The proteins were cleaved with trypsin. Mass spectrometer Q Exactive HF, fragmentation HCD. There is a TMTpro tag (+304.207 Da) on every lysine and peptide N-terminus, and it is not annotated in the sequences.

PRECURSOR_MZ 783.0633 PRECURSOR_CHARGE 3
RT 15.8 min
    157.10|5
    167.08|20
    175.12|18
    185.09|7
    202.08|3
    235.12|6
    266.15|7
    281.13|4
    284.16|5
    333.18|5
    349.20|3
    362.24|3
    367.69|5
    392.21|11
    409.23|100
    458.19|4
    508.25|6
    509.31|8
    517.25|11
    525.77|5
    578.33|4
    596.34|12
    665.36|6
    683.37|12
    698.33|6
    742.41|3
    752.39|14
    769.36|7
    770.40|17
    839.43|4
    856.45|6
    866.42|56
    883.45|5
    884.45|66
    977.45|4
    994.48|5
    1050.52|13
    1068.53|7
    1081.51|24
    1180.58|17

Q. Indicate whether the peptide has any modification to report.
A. No, none.

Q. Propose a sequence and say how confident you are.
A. GFSSSNPSVVSQPASSDPHR, probability 99%

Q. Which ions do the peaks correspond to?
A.
ion	m/z
internal-PS-CO	157.10
internal-PS-H2O	167.08
y1	175.12
internal-PS	185.09
internal-SN	202.08
internal-PH	235.12
internal-PSV-H2O	266.15
internal-PSV	284.16
b1	362.24
y3-NH3	392.21
y3	409.23
internal-PASSD	458.19
b2	509.31
b3-H2O	578.33
b3	596.34
b4-H2O	665.36
b4	683.37
y6	698.33
a5	742.41
b5-H2O	752.39
y7	769.36
b5	770.40
a6	856.45
y8	866.42
b6	884.45
y9-NH3	977.45
y9	994.48
b8-H2O	1050.52
b8	1068.53
y10	1081.51
y11	1180.58

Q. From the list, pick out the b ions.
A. b1, b2, b3, b4, b5, b6 and b8.